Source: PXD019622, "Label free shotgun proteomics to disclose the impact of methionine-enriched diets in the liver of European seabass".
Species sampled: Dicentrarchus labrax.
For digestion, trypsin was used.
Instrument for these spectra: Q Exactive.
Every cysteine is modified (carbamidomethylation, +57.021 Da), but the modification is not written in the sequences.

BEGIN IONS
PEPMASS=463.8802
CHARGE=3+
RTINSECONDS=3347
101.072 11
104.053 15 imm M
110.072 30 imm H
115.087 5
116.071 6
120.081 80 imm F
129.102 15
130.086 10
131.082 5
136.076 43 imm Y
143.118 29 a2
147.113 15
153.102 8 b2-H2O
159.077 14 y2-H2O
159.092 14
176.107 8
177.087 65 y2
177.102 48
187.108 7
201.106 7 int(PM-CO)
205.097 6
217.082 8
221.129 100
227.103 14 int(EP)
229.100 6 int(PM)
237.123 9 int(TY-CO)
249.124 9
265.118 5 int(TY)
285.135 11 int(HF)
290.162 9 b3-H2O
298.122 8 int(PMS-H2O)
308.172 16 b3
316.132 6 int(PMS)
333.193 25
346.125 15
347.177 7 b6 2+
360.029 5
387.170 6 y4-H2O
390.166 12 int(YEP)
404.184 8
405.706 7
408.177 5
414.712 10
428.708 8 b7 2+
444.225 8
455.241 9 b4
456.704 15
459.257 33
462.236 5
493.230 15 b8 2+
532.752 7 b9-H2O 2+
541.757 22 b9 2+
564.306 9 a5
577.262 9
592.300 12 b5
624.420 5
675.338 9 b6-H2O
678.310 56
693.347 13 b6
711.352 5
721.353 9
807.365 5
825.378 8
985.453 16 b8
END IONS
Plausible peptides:
* GIHFHTYEPMSA [firm, 99%]
Error: +0.3 ppm
Share of listed intensity explained: 51%
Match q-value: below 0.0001
Source protein: 15-hydroxyprostaglandin dehydrogenase [NAD(+)] (hpgd, A0A8C4F9E4)
Organism: Dicentrarchus labrax
Measured neutral mass: 1388.619 Da